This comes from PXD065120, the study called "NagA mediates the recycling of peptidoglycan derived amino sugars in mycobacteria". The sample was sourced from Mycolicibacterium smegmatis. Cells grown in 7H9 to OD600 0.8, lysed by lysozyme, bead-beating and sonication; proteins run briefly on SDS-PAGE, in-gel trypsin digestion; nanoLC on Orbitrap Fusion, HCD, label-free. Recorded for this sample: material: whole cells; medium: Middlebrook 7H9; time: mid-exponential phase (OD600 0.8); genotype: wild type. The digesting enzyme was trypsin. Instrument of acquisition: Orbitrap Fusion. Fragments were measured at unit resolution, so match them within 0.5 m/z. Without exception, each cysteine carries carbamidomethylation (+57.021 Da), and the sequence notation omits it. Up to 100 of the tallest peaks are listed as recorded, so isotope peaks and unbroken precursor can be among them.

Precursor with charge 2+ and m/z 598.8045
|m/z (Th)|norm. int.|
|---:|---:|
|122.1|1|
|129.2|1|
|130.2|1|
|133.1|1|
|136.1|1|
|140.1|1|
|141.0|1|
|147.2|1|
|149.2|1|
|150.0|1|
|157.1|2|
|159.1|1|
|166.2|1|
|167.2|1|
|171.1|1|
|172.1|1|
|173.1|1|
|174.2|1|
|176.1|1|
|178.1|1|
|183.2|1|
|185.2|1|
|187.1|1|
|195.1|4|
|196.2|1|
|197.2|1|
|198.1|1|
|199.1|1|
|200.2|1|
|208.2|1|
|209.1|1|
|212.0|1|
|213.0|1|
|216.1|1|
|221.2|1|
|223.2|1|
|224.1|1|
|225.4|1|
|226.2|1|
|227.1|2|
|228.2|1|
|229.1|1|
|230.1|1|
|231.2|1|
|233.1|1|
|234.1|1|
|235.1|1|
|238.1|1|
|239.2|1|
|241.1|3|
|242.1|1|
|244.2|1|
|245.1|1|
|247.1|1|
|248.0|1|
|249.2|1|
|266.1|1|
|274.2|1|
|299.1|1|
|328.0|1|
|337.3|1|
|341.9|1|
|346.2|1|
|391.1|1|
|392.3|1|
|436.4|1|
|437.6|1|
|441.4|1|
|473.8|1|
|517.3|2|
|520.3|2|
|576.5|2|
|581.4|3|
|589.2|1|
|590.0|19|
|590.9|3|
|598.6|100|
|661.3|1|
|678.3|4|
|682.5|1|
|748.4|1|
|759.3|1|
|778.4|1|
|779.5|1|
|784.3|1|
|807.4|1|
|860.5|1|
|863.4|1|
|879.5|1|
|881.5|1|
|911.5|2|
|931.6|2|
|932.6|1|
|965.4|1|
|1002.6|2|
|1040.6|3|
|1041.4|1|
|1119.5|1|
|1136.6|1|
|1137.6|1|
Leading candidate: GHAATIENEVR, probability 99%
Modified residues: none; Chemical formula: C49H81N17O18; Calculated monoisotopic mass: 1195.5945 Da; Error: -0.1 ppm; From protein: Cytochrome P450 51 (MSMEG_5863, A0R4K2); Protein's organism: Mycolicibacterium smegmatis; Order not shown by the fragments: G1-H2, T5-E7, N8-E9, V10-R11
Peak identities:
  157.1 y1-H2O
  167.2 a2
  195.1 b2
  266.1 b3
  274.2 y2
  337.3 b4
  517.3 y4
  590.0 prec-H2O^2
  860.5 y7
  931.6 y8
  932.6 y8+i
  1002.6 y9